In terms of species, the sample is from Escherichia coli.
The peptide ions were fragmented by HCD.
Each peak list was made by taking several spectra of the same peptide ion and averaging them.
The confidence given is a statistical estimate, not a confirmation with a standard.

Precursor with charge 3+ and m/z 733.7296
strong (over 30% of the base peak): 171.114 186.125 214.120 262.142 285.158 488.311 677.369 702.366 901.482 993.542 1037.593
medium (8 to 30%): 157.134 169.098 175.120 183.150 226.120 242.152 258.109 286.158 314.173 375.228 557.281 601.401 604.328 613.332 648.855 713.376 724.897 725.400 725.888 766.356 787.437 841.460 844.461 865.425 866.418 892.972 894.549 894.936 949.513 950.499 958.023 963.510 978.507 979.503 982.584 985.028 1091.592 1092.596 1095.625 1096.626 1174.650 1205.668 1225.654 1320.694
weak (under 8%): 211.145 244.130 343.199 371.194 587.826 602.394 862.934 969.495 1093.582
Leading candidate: NVALNNGTLQHPVKGVHTGSR
P(correct): 99%
Mods: none
Chemical formula: C93H155N33O29
Calculated mass: 2198.1668 Da
Explained intensity: 45%
Protein: Small ribosomal subunit protein uS5 (rpsE, P0A7W1)
Position in protein: 73-93
Taxon: Escherichia coli
Stretches of unproven order: N1-V2, G7-Q10, P12-V13, G15-V16, H17-S20
Assignments:
| m/z | ion |
|---|---|
| 171.11 | internal VA |
| 175.12 | y1 |
| 186.13 | a2 |
| 214.12 | b2 |
| 242.15 | internal LQ |
| 285.16 | b3 |
| 286.16 | b3 iso1 |
| 343.20 | internal TLQ |
| 557.28 | y5 |
| 587.83 | y11++ |
| 713.38 | y7 |
| 787.44 | y15++ |
| 841.46 | y8 |
| 844.46 | y16++ |
| 892.97 | y17-NH3++ |
| 901.48 | y17++ |
| 949.51 | y18-NH3++ |
| 958.02 | y18++ |
| 985.03 | y19-NH3++ |
| 993.54 | y19++ |
| 1037.59 | y10 |
| 1174.65 | y11 |